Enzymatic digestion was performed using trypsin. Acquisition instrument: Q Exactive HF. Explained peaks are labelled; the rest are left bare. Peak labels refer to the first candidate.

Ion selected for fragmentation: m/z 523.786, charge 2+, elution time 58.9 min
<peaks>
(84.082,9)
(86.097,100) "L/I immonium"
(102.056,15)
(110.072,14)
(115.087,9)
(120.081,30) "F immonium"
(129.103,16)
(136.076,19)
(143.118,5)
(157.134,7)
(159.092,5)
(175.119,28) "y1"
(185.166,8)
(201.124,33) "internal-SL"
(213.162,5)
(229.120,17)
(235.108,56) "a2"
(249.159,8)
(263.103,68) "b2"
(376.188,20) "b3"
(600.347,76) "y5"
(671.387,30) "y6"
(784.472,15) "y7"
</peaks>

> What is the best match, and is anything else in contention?
DFLAPSLQR, probability 0.99

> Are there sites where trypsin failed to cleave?
Missed sites: 0.

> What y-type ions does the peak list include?
y1, y5, y6 and y7.